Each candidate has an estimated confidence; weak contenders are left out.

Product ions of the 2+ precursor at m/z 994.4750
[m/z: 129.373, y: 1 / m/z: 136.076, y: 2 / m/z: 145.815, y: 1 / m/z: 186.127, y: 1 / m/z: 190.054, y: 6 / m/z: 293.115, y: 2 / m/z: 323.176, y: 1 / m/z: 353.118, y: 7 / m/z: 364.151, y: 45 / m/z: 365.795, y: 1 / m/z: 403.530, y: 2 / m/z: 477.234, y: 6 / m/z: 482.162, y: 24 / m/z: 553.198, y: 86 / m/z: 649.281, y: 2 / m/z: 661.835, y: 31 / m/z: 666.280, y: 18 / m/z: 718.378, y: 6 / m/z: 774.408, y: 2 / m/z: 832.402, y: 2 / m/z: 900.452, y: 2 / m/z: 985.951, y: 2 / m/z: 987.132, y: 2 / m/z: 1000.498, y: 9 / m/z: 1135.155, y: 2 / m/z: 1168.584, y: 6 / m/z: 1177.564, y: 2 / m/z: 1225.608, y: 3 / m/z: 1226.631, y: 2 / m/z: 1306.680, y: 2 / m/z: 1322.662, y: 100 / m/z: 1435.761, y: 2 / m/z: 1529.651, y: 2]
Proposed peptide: (ac)-M(ox)YEALPGPAPENEDGLVK
Assignment confidence: very strong, 99%
PTMs: acetylation on the N-terminus and oxidation on M1
Formula: C87H134N20O31S
Error: +5.5 ppm
Cleavages seen: 9 of 17
Protein match: PiggyBac transposable element-derived protein 1 (PGBD1, Q96JS3)
Residues: 1-18
Protein's organism: Homo sapiens
Order taken from the database: P8-A9, P10-E11, N12-K18
Peak assignments: [(136.076, "imm Y"), (190.054, "b1"), (293.115, "int YE"), (353.118, "b2"), (364.151, "int YEA"), (477.234, "int YEAL"), (482.162, "b3"), (553.198, "b4"), (661.835, "y13++"), (666.280, "b5"), (718.378, "y14++"), (774.408, "y7"), (985.951, "precursor-NH3++"), (1000.498, "y9"), (1168.584, "y11"), (1225.608, "y12"), (1322.662, "y13")]

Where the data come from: Taxonomy: Homo sapiens. Digest: trypsin. Fragmented by HCD.